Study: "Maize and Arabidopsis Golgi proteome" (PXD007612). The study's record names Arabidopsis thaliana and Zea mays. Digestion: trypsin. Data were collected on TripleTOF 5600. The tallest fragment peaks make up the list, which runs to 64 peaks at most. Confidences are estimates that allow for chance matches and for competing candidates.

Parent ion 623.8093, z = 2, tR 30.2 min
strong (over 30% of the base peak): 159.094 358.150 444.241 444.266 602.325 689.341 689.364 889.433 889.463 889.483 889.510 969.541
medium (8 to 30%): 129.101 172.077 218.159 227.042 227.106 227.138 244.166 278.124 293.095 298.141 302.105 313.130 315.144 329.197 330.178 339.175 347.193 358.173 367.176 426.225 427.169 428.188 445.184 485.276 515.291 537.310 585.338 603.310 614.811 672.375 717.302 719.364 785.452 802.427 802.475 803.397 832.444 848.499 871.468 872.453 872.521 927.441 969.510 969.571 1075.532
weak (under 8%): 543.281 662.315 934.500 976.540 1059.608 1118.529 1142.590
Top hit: NGWSLSSAPEAK
Confidence: secure
Runners-up: none
Molecular formula: C54H83N15O19
Calculated monoisotopic mass: 1245.5990 Da
Explained intensity: 44%
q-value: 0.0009
Observed mass: 1245.604 Da
Order taken from the database: N1-G2, E10-K12
Fragment ions:
| m/z | ion |
|---|---|
| 129.101 | y1-H2O |
| 159.094 | immonium W |
| 172.077 | b2 |
| 227.106 | internal-PE |
| 298.141 | internal-APE |
| 330.178 | y3-NH3 |
| 347.193 | y3 |
| 358.150 | b3 |
| 426.225 | y4-H2O |
| 427.169 | b4-H2O |
| 444.241 | y4 |
| 445.184 | b4 |
| 515.291 | y5 |
| 602.325 | y6 |
| 614.811 | p-H2O²⁺ |
| 689.341 | y7 |
| 802.427 | y8 |
| 803.397 | b8 |
| 871.468 | y9-H2O |
| 872.453 | y9-NH3 |
| 889.463 | y9 |
| 1075.532 | y10 |